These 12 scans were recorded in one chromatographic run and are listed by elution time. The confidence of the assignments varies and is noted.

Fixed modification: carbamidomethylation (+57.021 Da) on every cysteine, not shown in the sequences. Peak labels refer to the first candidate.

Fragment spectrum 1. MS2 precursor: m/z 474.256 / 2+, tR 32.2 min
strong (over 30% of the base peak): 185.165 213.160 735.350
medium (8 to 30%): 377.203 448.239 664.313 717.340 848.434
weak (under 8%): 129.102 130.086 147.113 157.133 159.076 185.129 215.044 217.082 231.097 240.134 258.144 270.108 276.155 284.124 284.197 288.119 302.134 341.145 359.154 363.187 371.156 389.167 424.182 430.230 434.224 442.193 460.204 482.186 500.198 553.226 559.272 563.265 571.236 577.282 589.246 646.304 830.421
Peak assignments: 735.350 (y7); 185.165 (a2); 213.160 (b2); 664.313 (y6); 848.434 (y8); 717.340 (y7-H2O); 276.155 (y2); 288.119 (int ASE); 147.113 (y1); 577.282 (y5); 270.108 (int ASE-H2O); 258.144 (y2-H2O); 129.102 (y1-H2O); 185.129 (int LA); 284.124 (int ASE[Methyl]-H2O); 157.133 (int LA-CO); 830.421 (y8-H2O); 363.187 (y3); 159.076 (int AS); 646.304 (y6-H2O); 434.224 (y4); 302.134 (int ASE[Methyl]); 217.082 (int SE); 284.197 (b3); 559.272 (y5-H2O); 130.086 (y1-NH3); 231.097 (int SE[Methyl]); 389.167 (int SE[Methyl]AS)
ID: VLASE[Methyl]ASEK - 50%; alternatively VLASEASE[Methyl]K - 5%

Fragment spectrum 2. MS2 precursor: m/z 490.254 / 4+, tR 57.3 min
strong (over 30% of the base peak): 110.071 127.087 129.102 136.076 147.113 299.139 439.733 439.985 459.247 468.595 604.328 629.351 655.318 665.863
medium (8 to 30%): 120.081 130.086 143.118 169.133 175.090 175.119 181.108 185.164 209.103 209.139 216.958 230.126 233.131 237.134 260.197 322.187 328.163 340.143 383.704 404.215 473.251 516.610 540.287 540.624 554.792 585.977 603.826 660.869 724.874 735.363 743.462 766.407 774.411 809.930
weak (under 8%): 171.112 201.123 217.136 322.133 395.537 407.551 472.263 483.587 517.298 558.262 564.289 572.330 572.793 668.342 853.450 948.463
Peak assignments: 110.071 (imm. H); 629.351 (y5); 459.247 (y3); 175.119 (y1); 230.126 (y3 2+); 120.081 (imm. F); 322.187 (y2); 572.330 (y4)
ID: TTWRADALQ[Deamidated]GLDGLHFR - 20%; alternatively TTWRADALQGLDGLHFR isolated at M+1 - 10%

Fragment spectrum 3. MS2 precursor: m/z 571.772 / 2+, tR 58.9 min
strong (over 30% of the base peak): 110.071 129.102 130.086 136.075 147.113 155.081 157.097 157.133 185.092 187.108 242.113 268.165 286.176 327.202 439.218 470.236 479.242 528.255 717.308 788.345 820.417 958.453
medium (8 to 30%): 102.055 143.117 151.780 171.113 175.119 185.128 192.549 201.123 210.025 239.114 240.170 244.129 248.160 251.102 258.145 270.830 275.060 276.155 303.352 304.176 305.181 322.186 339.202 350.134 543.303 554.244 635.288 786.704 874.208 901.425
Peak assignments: 788.345 (y6); 242.113 (b3); 268.165 (int PGI); 147.113 (y1); 958.453 (y8); 129.102 (y1-H2O); 157.097 (a2); 136.075 (imm. Y); 528.255 (y9 2+); 157.133 (int IA-CO); 717.308 (y5); 130.086 (y1-NH3); 185.092 (b2); 155.081 (int PG); 439.218 (y3); 901.425 (y7); 554.244 (y4); 350.134 (int AYD); 185.128 (int IA); 102.055 (imm. E); 143.117 (int GI-CO); 339.202 (int PGIA); 258.145 (y2-H2O); 171.113 (int GI); 276.155 (y2)
ID: SPGIAYDYEK - 99%
PTMs: none
Cleavages seen: 9 of 9
Order not shown by the fragments: none

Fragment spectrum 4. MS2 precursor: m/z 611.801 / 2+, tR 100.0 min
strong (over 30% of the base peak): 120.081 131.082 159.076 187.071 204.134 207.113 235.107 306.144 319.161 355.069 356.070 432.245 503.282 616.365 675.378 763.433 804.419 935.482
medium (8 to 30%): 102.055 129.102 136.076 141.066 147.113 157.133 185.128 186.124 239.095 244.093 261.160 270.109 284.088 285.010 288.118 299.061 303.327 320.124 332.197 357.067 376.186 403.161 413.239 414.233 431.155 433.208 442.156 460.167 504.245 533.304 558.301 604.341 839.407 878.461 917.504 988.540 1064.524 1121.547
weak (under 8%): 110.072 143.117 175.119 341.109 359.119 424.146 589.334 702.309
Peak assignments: 159.076 (b2); 503.282 (y5); 204.134 (y2); 319.161 (y3); 432.245 (y4); 616.365 (y6); 131.082 (a2); 120.081 (imm. F); 763.433 (y7); 187.071 (int GE); 102.055 (imm. E); 129.102 (y1-H2O); 1064.524 (y10); 1121.547 (y11); 141.066 (b2-H2O); 332.197 (int FLA); 442.156 (b5-H2O); 147.113 (y1); 185.128 (int LA); 157.133 (int LA-CO); 261.160 (int FL); 460.167 (b5); 186.124 (y2-H2O); 413.239 (int LALD); 414.233 (y4-H2O); 359.119 (int GS[Formyl]GE); 702.309 (b7-H2O)
ID: TGS[Formyl]GEFLALDGK - 85%
PTMs: formylation on S3
Cleavages seen: 9 of 11
Order not shown by the fragments: S3-E5

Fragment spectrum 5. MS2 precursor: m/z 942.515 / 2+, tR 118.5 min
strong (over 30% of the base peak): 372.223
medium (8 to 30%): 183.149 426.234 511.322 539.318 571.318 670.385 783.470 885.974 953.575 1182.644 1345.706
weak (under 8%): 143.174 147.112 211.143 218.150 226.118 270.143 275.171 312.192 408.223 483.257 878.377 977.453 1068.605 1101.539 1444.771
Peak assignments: no ion series assigned
ID: unidentified

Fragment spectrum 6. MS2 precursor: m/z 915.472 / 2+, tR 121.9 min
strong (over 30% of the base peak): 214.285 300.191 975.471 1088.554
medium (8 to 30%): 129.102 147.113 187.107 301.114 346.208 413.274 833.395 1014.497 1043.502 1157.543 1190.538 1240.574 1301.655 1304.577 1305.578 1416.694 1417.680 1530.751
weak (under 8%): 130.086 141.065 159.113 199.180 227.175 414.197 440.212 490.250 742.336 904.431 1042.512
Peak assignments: 300.191 (b3); 187.107 (b2); 1043.502 (y10); 413.274 (b4); 1305.578 (y12 isotope); 1240.574 (y12-CH4SO); 147.113 (y1); 1304.577 (y12); 129.102 (y1-H2O); 1190.538 (y11); 1530.751 (y14); 130.086 (y1-NH3); 490.250 (y4); 159.113 (a2); 440.212 (int PN[Deamidated]NL)
ID: SVILLNM[Oxidation]GGPN[Deamidated]NLDEVK - 50%; alternatively SVILLNM[Oxidation]GGPNN[Deamidated]LDEVK - 40%

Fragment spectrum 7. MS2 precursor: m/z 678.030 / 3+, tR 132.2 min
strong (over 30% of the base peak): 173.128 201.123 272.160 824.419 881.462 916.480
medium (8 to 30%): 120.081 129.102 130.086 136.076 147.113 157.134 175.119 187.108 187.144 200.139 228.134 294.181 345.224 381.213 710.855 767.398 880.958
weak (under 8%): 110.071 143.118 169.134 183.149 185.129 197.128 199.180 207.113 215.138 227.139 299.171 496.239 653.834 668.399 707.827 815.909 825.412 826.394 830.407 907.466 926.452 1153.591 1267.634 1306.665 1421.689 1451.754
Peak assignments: 173.128 (a2); 916.480 (y16 2+); 824.419 (y14 2+); 201.123 (b2); 272.160 (b3); 881.462 (y15 2+ isotope); 120.081 (imm. F); 880.958 (y15 2+); 147.113 (y1); 129.102 (y1-H2O); 710.855 (y12 2+); 157.134 (int LA-CO); 228.134 (int IN); 381.213 (y3); 767.398 (y13 2+); 130.086 (y1-NH3); 200.139 (int IN-CO); 294.181 (y2); 299.171 (int AIN); 653.834 (y11 2+); 1306.665 (y11); 815.909 (y14-NH3 2+); 185.129 (int LA); 907.466 (y16-H2O 2+); 227.139 (int P[Oxidation]L)
ID: SLAININP[Oxidation]LRGEDLESFK - 65%

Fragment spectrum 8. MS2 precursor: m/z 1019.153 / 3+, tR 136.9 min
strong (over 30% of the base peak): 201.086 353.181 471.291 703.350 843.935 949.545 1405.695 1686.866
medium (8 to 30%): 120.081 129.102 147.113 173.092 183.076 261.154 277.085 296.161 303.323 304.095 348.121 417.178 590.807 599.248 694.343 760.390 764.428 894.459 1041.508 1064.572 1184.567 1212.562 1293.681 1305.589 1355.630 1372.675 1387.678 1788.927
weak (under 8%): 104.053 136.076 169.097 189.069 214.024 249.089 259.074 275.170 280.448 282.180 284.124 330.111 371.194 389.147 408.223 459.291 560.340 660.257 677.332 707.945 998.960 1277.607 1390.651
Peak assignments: 201.086 (b2); 949.545 (y9); 353.181 (b4-H2O); 764.428 (y7); 129.102 (y1-H2O); 417.178 (int LGMD); 599.248 (b6-H2O); 296.161 (b3-H2O); 147.113 (y1); 1184.567 (y22 2+); 183.076 (b2-H2O); 1355.630 (b26 2+); 304.095 (int GMD); 173.092 (a2); 120.081 (imm. F); 1277.607 (y24 2+); 275.170 (y2); 282.180 (int IPA); 560.340 (y5); 284.124 (int PAD); 459.291 (y4); 371.194 (b4); 104.053 (imm. M)
ID: EALGMDAGDIFM[Oxidation]TP[Oxidation]DIPADNGKGFTLAQK - 20%; alternatively EALGMDAGDIFM[Oxidation]TPDIP[Oxidation]ADNGKGFTLAQK - 20%

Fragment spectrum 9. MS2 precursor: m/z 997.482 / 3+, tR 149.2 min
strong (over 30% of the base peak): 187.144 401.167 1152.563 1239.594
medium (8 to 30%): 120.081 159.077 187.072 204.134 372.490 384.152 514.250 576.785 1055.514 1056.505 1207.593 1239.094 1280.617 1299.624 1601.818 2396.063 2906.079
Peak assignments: 401.167 (b4); 1152.563 (y10); 204.134 (y2); 576.785 (y10 2+); 1280.617 (y12); 1055.514 (y9); 514.250 (b5); 1239.094 (y24 2+); 159.077 (a2); 187.072 (b2); 120.081 (imm. F)
ID: N[Deamidated]AVDIPGFDHALGVM[Oxidation]GVGAPLYDLTMDGK - 50%; alternatively N[Deamidated]AVDIP[Oxidation]GFDHALGVMGVGAPLYDLTMDGK - 35%

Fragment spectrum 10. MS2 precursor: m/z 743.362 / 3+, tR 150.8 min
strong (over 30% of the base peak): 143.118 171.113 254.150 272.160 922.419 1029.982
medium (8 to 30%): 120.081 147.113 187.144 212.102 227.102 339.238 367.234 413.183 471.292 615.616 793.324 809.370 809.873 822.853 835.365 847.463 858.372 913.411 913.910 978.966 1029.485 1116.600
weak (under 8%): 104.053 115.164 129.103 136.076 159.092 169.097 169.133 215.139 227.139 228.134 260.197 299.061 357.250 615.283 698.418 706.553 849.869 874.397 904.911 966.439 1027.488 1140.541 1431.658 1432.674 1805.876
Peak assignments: 922.419 (y15 2+); 143.118 (a2); 272.160 (b3); 171.113 (b2); 254.150 (b3-H2O); 1029.982 (y17 2+ isotope); 1029.485 (y17 2+); 187.144 (int TI-CO); 471.292 (y4); 913.910 (y15-NH3 2+); 913.411 (y15-H2O 2+); 809.873 (y13 2+ isotope); 147.113 (y1); 120.081 (imm. F); 227.102 (int PE); 367.234 (b4-H2O); 978.966 (y16 2+); 212.102 (int PN); 809.370 (y13 2+); 413.183 (int PEW); 698.418 (y6); 136.076 (imm. Y); 228.134 (int NL); 1432.674 (y12 isotope); 1431.658 (y12); 1140.541 (y10); 260.197 (y2); 215.139 (int TI); 129.103 (y1-H2O); 159.092 (imm. W)
ID: AVTIPEWYQAAFDNLPNLK and a calcium ion in place of two protons (+37.947 Da), position not fixed by the fragments - 90%

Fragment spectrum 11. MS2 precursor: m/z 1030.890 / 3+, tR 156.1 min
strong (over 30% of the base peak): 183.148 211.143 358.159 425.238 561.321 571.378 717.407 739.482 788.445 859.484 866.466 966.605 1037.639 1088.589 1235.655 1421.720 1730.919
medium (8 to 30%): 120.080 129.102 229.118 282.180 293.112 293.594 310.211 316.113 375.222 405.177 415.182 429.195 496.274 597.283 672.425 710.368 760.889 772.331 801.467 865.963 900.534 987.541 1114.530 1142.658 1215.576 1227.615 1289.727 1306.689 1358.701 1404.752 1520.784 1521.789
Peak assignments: 211.143 (int LP); 1421.720 (y14); 1235.655 (y12); 561.321 (y5); 859.484 (y9); 866.466 (y17 2+ isotope); 183.148 (int LP-CO); 717.407 (y7); 1088.589 (y11); 1730.919 (y17); 425.238 (int PIVN[Deamidated]); 358.159 (b3); 788.445 (y8); 229.118 (b2); 865.963 (y17 2+); 120.080 (imm. F); 310.211 (int PIV); 1114.530 (b11-H2O); 1358.701 (b13); 1521.789 (y15 isotope); 710.368 (b7); 1520.784 (y15); 316.113 (int DEA); 496.274 (int PIVN[Deamidated]A); 1227.615 (b12-H2O); 987.541 (y10); 1306.689 (y13); 129.102 (y1-H2O); 429.195 (b4); 597.283 (b6); 282.180 (int PAL); 375.222 (y3)
ID: IDEAPALATYSLLPIVN[Deamidated]AFTQAAGVSVVEK isolated at M+2 - 90%
PTMs: deamidation on N17
Cleavages seen: 17 of 29
Order not shown by the fragments: I1-D2, P5-A6, A8-L13, P14-I15, G24-V25, S26-V27, V28-K30

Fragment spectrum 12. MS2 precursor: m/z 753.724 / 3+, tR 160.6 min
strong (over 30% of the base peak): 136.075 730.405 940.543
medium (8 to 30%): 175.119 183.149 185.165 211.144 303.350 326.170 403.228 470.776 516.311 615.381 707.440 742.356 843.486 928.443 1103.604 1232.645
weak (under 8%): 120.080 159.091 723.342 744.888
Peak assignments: no ion series assigned
ID: no peptide assigned

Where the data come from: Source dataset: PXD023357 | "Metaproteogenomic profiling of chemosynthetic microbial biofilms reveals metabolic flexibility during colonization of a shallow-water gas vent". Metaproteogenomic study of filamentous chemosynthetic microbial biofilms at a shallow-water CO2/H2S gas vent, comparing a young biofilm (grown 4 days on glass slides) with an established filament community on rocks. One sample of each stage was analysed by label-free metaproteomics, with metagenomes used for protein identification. Sample details: organism: microbial mat metagenome (Epsilon- and Gammaproteobacteria); material: filamentous microbial biofilm; setting: shallow-water marine gas vent, about 3 m depth; extract: total protein, Laemmli buffer and urea, in-gel trypsin digest; method: label-free nanoLC-MS/MS, C18, Q Exactive HF, data-dependent acquisition. Enzyme used for proteolysis: trypsin.